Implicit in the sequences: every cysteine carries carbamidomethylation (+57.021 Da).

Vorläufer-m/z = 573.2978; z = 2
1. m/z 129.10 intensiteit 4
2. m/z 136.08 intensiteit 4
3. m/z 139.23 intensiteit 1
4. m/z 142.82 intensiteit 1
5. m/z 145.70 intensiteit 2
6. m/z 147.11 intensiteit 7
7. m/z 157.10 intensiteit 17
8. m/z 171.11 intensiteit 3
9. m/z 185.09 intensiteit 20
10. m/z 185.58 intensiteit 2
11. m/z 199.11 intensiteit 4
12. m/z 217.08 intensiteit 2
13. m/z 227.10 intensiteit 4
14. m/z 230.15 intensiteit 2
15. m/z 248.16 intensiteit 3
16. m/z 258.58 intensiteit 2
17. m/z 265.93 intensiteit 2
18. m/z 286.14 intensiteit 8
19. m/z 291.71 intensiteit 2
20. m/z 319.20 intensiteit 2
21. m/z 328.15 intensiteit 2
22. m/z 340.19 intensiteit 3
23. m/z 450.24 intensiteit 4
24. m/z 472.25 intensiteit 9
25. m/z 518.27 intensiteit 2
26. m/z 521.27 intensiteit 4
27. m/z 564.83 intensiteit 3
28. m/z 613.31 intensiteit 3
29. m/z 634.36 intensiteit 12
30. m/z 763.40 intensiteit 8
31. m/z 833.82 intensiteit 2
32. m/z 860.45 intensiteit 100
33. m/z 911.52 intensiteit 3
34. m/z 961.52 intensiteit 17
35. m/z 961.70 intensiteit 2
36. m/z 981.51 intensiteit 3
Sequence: SPTPELAMATK 99%
Modifications: none | Chemical formula: C49H84N12O17S | Intensity explained: 80% | Bonds covered: 9 of 10 | Residues the ladder does not order: S1-P2
Matched peaks:
y1-H2O+: 129.10
y1+: 147.11
a2+: 157.10
int(PT-CO): 171.11
b2+: 185.09
int(PT): 199.11
int(PE): 227.10
y2-H2O+: 230.15
y2+: 248.16
b3+: 286.14
y3+: 319.20
int(TPE): 328.15
int(PEL): 340.19
y4+: 450.24
y9-H2O++: 472.25
y5+: 521.27
y6+: 634.36
y7+: 763.40
y8+: 860.45

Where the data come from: Species listed for the study: Spodoptera frugiperda and Trichoplusia ni. Experimental condition: strain: High Five; material: cells; extract: tryptic peptides, high pH reversed-phase prefractionated; method: MaxQuant Andromeda peak list, HCD FTMS. Peptides were generated by digestion with trypsin. Fragment peaks have been charge-reduced to 1+ wherever their charge could be determined.